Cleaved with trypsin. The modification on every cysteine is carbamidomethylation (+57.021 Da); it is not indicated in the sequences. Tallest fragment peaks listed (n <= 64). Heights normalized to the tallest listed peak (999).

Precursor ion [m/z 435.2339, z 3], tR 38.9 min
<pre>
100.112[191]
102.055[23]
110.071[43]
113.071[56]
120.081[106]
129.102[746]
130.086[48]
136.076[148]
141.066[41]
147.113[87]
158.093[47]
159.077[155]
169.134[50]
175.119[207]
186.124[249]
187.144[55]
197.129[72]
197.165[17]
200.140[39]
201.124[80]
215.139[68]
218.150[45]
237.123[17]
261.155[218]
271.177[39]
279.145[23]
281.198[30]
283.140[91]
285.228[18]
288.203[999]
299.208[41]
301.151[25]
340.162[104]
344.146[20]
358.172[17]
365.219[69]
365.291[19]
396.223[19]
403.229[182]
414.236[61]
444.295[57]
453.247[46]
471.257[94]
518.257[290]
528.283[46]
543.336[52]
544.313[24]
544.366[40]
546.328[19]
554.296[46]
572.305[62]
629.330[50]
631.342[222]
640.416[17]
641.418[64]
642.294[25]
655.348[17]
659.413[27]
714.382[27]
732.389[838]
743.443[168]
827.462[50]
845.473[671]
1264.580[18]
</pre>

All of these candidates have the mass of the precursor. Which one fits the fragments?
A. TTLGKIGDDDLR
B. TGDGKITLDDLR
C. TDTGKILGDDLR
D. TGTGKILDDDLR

B

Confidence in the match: very high, 99%
Peak identities: 141.066 = b2-H2O; 158.093 = y1-NH3; 159.077 = b2; 175.119 = y1; 186.124 = int(GK); 187.144 = int(IT-CO); 197.129 = int(IT-H2O); 215.139 = int(IT); 271.177 = y2-NH3; 288.203 = y2; 299.208 = int(GKI); 301.151 = int(DGK); 344.146 = int(LDD); 358.172 = int(GDGK); 403.229 = y3; 414.236 = y7-H2O++; 518.257 = y4; 544.313 = a6; 554.296 = b6-H2O; 572.305 = b6; 631.342 = y5; 714.382 = y6-H2O; 732.389 = y6; 827.462 = y7-H2O; 845.473 = y7